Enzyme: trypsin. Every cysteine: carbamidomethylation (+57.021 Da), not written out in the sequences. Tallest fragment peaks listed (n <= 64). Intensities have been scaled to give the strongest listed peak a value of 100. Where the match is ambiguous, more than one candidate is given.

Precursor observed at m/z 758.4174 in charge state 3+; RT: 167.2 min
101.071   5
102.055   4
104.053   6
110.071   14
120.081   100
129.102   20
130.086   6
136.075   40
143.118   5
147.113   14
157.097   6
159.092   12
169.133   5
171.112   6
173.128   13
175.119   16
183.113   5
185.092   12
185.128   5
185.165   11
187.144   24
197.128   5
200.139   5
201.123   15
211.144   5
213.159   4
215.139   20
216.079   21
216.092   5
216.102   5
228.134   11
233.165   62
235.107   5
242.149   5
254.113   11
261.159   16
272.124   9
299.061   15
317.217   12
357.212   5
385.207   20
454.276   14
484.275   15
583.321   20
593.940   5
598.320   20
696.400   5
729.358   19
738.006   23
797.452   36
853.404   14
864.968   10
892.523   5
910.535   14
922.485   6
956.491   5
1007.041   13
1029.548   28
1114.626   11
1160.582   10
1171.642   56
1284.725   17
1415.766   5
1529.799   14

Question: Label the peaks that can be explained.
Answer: imm. F at 120.081, a2 at 233.165, y11 at 1171.642, y7 at 797.452, IT-CO internal at 187.144, PSSLVN internal at 598.320, y1-H2O at 129.102, y5 at 583.321, IPSS internal at 385.207, IT internal at 215.139, y12 at 1284.725, b2 at 261.159, PSSLV internal at 484.275, SL internal at 201.123, y14 at 1529.799, y1 at 147.113, y8 at 910.535, imm. H at 110.071, y4 at 454.276, SL-CO internal at 173.128, y19 2+ at 1007.041, y3 at 317.217, PS internal at 185.092, LGG internal at 228.134, PSS-H2O internal at 254.113, LV-CO internal at 185.165, y10 at 1114.626, PSS internal at 272.124, y1-NH3 at 130.086, PS-CO internal at 157.097, imm. M at 104.053, LG internal at 171.112, SL-H2O internal at 183.113, LG-CO internal at 143.118, y8-H2O at 892.523, IT-H2O internal at 197.128, IP internal at 211.144, y6 at 696.400, y13 at 1415.766, imm. E at 102.055, LV internal at 213.159

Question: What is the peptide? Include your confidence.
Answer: FIPSSLVNMLGGFITIEHGIK
Est. probability: 99%
Other contenders: nothing close

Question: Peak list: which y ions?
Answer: y1, y3, y4, y5, y6, y7, y8, y10, y11, y12, y13, y14 and y19.

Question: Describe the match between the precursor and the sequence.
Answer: Compared with the calculated m/z (758.4169), the error amounts to +0.6 ppm.

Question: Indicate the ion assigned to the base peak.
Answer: Peak m/z 120.081 -> imm. F: the immonium ion of phenylalanine.

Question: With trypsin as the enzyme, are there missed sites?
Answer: Zero missed sites.